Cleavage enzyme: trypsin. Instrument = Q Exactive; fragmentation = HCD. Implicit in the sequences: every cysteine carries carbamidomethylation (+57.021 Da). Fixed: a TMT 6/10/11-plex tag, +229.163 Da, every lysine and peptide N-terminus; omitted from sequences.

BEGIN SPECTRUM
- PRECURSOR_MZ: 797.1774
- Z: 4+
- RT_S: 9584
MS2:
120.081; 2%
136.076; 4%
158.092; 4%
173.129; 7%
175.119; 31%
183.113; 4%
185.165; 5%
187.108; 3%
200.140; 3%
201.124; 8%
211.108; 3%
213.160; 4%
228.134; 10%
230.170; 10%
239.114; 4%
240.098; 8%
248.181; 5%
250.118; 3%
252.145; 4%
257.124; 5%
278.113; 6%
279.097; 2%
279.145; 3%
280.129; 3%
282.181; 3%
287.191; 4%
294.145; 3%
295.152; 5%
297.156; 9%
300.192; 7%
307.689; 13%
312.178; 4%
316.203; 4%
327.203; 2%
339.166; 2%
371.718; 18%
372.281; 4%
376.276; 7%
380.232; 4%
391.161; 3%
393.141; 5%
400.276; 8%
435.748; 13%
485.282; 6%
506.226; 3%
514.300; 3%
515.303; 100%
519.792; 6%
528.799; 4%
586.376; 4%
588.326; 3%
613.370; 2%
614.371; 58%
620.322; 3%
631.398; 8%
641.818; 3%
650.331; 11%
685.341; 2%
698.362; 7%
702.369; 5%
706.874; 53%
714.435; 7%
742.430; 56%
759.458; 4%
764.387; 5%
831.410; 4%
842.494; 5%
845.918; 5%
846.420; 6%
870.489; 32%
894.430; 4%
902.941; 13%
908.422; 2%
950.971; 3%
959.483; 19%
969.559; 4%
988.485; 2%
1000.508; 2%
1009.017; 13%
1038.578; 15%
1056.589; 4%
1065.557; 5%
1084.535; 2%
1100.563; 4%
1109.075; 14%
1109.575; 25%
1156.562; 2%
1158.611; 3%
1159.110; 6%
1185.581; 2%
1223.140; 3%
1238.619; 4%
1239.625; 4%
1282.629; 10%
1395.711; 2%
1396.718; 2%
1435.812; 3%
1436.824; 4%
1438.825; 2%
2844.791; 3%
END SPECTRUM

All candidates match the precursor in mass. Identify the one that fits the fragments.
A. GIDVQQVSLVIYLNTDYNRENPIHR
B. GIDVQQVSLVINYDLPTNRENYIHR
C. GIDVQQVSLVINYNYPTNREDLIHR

GIDVQQVSLVINYDLPTNRENYIHR, listed as B. Looking at matched b and y ions, we get 16 for A, 23 for B and 18 for C.

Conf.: 0.99
Annotation: 136.076 (Y immonium), 158.092 (y1-17), 173.129 (int(SL-28)), 175.119 (y1), 183.113 (int(SL-18)), 185.165 (int(LV-28)), 187.108 (int(VS)), 200.140 (int(VQ-28)), 201.124 (int(SL)), 213.160 (int(LV)), 228.134 (int(VQ)), 230.170 (tag ion), 250.118 (int(NY-28)), 257.124 (int(QQ)), 278.113 (int(NY)), 279.097 (int(YD)), 282.181 (int(VSL-18)), 287.191 (b1), 295.152 (y2-17), 300.192 (int(VSL)), 312.178 (y2), 327.203 (int(VIN)), 372.281 (a2), 393.141 (int(NYD)), 400.276 (b2), 506.226 (int(INYD)), 515.303 (b3), 586.376 (a4), 588.326 (y4), 614.371 (b4), 641.818 (y10-17^2), 650.331 (y10^2), 685.341 (y5-17), 698.362 (y11-17^2), 702.369 (y5), 706.874 (y11^2), 714.435 (a5), 742.430 (b5), 764.387 (y12^2), 831.410 (y6), 842.494 (a6), 845.918 (y13^2), 846.420 (y13^2 13C), 870.489 (b6), 894.430 (y14-17^2), 902.941 (y14^2), 950.971 (y15-17^2), 959.483 (y15^2), 969.559 (b7), 1000.508 (y16-17^2), 1009.017 (y16^2), 1038.578 (b8-18), 1056.589 (b8), 1065.557 (y17^2), 1084.535 (y8-17), 1100.563 (y18-17^2), 1109.075 (y18^2), 1109.575 (y18^2 13C), 1158.611 (y19^2), 1159.110 (y19^2 13C), 1185.581 (y9-17), 1282.629 (y10-17), 1395.711 (y11-17), 1396.718 (y11-17 13C)